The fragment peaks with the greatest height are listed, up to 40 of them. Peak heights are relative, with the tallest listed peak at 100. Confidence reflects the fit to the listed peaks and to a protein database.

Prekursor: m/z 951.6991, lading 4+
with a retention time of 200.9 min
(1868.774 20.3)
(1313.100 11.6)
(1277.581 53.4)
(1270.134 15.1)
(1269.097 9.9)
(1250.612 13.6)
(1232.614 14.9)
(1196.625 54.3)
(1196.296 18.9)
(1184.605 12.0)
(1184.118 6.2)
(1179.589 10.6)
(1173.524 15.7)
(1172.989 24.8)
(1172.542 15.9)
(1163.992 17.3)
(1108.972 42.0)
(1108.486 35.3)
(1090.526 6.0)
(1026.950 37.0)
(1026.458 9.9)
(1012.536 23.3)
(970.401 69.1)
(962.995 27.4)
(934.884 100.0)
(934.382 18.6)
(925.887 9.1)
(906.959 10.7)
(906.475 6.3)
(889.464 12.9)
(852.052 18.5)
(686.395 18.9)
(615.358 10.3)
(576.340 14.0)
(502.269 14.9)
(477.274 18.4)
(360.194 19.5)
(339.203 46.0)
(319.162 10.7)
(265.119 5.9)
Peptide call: YTIVVSATASDAAPLQYLAPYSGC[Carbamidomethyl]SMGEYFRDN[Deamidated]GK
Reliability: 80%
Measured neutral mass: 3802.767 Da
Fragment matches:
(1868.774 20.3) y(16)
(1313.100 11.6) y(23)++
(1277.581 53.4) y(22)++
(1270.134 15.1) ?
(1269.097 9.9) ?
(1250.612 13.6) b(13)
(1232.614 14.9) b(13)-H2O
(1196.625 54.3) ?
(1196.296 18.9) ?
(1184.605 12.0) ?
(1184.118 6.2) ?
(1179.589 10.6) b(12)
(1173.524 15.7) ?
(1172.989 24.8) ?
(1172.542 15.9) ?
(1163.992 17.3) y(20)-NH3++
(1108.972 42.0) ?
(1108.486 35.3) y(19)++
(1090.526 6.0) b(11)-H2O
(1026.950 37.0) y(18)++
(1026.458 9.9) ?
(1012.536 23.3) ?
(970.401 69.1) y(17)++
(962.995 27.4) ?
(934.884 100.0) y(16)++
(934.382 18.6) ?
(925.887 9.1) y(16)-H2O++
(906.959 10.7) ?
(906.475 6.3) ?
(889.464 12.9) ?
(852.052 18.5) y(22)+++
(686.395 18.9) ?
(615.358 10.3) ?
(576.340 14.0) b(5)
(502.269 14.9) int PLQY
(477.274 18.4) b(4)
(360.194 19.5) b(3)-H2O
(339.203 46.0) int PLQ
(319.162 10.7) y(3)
(265.119 5.9) b(2)

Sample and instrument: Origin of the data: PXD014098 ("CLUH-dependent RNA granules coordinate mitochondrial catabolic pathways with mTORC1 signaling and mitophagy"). Material from Mus musculus was analysed. Conditions of this sample: material: primary hepatocytes; genotype: liver-specific Cluh knockout. Digestion was done with trypsin. Acquisition: HCD on Q Exactive.